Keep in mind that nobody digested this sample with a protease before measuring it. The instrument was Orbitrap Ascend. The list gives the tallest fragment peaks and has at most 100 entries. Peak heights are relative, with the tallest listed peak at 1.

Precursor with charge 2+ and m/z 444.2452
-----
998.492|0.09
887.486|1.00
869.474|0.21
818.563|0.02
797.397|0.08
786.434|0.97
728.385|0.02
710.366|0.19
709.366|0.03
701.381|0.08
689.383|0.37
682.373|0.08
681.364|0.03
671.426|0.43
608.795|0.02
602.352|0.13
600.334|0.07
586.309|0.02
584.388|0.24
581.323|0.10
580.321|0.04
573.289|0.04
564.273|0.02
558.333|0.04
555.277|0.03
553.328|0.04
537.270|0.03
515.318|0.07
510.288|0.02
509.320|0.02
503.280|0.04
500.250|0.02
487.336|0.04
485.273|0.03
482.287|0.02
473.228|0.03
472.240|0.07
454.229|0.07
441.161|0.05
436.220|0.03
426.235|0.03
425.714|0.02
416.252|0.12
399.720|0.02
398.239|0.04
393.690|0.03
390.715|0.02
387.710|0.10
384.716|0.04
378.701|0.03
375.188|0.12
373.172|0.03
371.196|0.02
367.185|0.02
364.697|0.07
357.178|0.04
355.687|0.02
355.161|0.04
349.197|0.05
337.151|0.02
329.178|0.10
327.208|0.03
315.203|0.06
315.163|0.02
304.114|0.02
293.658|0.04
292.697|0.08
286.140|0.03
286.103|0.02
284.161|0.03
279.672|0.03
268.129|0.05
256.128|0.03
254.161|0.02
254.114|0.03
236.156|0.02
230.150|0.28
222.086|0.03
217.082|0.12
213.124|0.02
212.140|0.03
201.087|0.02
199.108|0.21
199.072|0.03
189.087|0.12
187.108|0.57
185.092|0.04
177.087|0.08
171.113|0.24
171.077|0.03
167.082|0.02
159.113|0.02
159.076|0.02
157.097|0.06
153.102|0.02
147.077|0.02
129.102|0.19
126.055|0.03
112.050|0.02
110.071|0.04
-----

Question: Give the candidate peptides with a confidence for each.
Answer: TPSSVTKPA
Confidence in the match: 99%

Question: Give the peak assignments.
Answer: 187.108 y2 +PA | 315.203 y3 +K | 416.252 y4 +T | 515.318 y5 +V | 602.352 y6 +S | 689.383 y7 +S | 786.434 y8 +P | 199.108 b2 +TP | 286.140 b3 +S | 373.172 b4 +S | 472.240 b5 +V | 573.289 b6 +T | 701.381 b7 +K | 399.720 b8(2+) +P | 398.239 y4-H2O | 384.716 y8-H2O(2+) | 268.129 b3-H2O | 355.161 b4-H2O | 454.229 b5-H2O | 555.277 b6-H2O | 390.715 b8-H2O(2+) | 171.113 a2 | 887.486 precursor | 375.188 internal SSVT | 600.334 internal PSSVTK

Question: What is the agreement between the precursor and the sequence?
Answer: Error in ppm: -0.2 (calculated m/z 444.2453).